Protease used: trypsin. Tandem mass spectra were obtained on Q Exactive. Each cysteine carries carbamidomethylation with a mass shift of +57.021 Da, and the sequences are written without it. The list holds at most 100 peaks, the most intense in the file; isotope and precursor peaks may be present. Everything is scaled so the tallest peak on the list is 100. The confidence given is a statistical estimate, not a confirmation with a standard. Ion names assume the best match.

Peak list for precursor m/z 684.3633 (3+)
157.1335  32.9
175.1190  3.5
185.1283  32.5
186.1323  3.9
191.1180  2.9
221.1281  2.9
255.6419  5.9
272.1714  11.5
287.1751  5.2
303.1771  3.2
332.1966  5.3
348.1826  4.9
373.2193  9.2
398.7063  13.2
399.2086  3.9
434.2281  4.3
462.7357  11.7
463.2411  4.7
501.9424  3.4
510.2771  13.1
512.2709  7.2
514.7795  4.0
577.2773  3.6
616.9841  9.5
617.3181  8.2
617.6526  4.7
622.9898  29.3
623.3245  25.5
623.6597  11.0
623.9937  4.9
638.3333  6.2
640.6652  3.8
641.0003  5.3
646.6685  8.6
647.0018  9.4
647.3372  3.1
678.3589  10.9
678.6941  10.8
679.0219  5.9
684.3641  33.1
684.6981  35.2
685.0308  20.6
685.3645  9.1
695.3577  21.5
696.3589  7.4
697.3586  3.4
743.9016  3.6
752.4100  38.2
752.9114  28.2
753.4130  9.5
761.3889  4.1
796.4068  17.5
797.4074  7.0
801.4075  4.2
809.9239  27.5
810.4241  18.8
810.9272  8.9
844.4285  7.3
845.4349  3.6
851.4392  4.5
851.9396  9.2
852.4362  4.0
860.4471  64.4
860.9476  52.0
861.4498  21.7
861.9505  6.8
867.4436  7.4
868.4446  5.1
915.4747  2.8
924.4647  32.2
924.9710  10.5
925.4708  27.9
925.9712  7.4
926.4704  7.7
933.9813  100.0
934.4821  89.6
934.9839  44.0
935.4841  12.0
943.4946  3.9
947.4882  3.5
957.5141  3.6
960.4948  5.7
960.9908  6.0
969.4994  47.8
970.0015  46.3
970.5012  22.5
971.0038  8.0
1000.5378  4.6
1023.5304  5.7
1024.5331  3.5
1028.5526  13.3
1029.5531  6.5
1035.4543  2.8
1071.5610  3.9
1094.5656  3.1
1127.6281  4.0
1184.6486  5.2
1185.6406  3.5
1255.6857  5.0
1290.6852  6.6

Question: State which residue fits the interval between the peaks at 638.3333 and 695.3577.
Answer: Taking the difference yields 57.0244, in agreement with glycine (G), residue mass 57.0215.

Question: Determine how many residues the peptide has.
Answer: The peptide is 20 residues long.

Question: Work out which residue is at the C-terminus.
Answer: Arginine, i.e. R.

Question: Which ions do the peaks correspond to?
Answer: y1 = 175.1190 | y2 = 272.1714 | y3 = 373.2193 | y4 = 510.2771 | y4²⁺ = 255.6419 | y5 = 638.3333 | y6 = 695.3577 | y6²⁺ = 348.1826 | y7 = 796.4068 | y7²⁺ = 398.7063 | y8 = 867.4436 | y8²⁺ = 434.2281 | y9 = 924.4647 | y9²⁺ = 462.7357 | y10 = 1023.5304 | y10²⁺ = 512.2709 | y11 = 1094.5656 | y13 = 1290.6852 | y15²⁺ = 752.4100 | y16²⁺ = 809.9239 | y17²⁺ = 860.4471 | y18²⁺ = 933.9813 | y18³⁺ = 622.9898 | y19²⁺ = 969.4994 | y19³⁺ = 646.6685 | b2 = 185.1283 | b3 = 332.1966 | b7 = 761.3889 | b9 = 957.5141 | b10 = 1028.5526 | b10²⁺ = 514.7795 | b11 = 1127.6281 | b12 = 1184.6486 | b13 = 1255.6857 | y15-NH3²⁺ = 743.9016 | y16-NH3²⁺ = 801.4075 | y17-H2O²⁺ = 851.4392 | y17-NH3²⁺ = 851.9396 | y19-H2O²⁺ = 960.4948 | a2 = 157.1335 | prec-H2O³⁺ = 678.3589 | prec³⁺ = 684.3641 | b2 M+1 = 186.1323 | y7²⁺ M+1 = 399.2086 | y9²⁺ M+1 = 463.2411 | y18³⁺ M+1 = 623.3245 | y18³⁺ M+2 = 623.6597 | y18³⁺ M+3 = 623.9937 | y19³⁺ M+1 = 647.0018 | y19³⁺ M+2 = 647.3372 | prec-H2O³⁺ M+1 = 678.6941 | prec³⁺ M+1 = 684.6981 | prec³⁺ M+2 = 685.0308 | prec³⁺ M+3 = 685.3645 | y6 M+1 = 696.3589 | y6 M+2 = 697.3586 | y15²⁺ M+1 = 752.9114 | y15²⁺ M+2 = 753.4130 | y7 M+1 = 797.4074 | y16²⁺ M+1 = 810.4241 | y16²⁺ M+2 = 810.9272 | y17-NH3²⁺ M+1 = 852.4362 | y17²⁺ M+1 = 860.9476 | y17²⁺ M+2 = 861.4498 | y17²⁺ M+3 = 861.9505 | y8 M+1 = 868.4446 | y9 M+1 = 925.4708 | y9 M+2 = 926.4704 | y18²⁺ M+1 = 934.4821 | y18²⁺ M+2 = 934.9839 | y18²⁺ M+3 = 935.4841 | y19-H2O²⁺ M+1 = 960.9908 | y19²⁺ M+1 = 970.0015 | y19²⁺ M+2 = 970.5012 | y19²⁺ M+3 = 971.0038 | y10 M+1 = 1024.5331 | b10 M+1 = 1029.5531

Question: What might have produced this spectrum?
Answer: LAFTDGRPVAVGATGQHTPR, probability 0.99